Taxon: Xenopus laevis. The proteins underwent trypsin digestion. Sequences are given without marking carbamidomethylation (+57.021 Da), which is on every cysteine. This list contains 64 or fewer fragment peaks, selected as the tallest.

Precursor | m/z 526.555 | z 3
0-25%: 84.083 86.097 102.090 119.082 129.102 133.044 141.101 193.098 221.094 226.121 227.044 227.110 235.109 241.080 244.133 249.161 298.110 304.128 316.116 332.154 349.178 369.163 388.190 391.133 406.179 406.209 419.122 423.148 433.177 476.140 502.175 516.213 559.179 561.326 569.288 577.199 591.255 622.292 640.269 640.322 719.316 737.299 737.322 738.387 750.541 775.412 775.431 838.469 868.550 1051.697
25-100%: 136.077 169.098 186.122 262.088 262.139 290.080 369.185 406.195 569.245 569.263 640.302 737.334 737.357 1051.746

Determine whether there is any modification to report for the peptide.
No, nothing to report.

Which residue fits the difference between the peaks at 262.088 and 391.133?
Here the gap is 129.045, a match for glutamate (E) with its residue mass of 129.043.

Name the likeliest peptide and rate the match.
1) TCEEGYTPAYGSDK (99%)

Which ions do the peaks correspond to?
immonium K-17 (84.083), y1-18 (129.102), immonium C(cam) (133.044), immonium Y (136.077), internal PA-28 (141.101), internal PA (169.098), internal GY-28 (193.098), internal GY (221.094), internal AY (235.109), y2-18 (244.133), b2 (262.088), y2 (262.139), internal CE (290.080), internal EEG-18 (298.110), internal EEG (316.116), y3 (349.178), y7^2+ (369.185), y4-18 (388.190), b3 (391.133), y4 (406.195), internal CEE (419.122), y5 (569.263), b5 (577.199), internal PAYGSD (591.255), y6-18 (622.292), y6 (640.302), y7 (737.357)

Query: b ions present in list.
b2, b3 and b5.

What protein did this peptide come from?
Cathepsin B (ctsb.L, Q7ZWX2), residues 211 to 224.

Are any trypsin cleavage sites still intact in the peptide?
None.

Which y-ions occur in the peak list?
y2, y3, y4, y5, y6 and y7.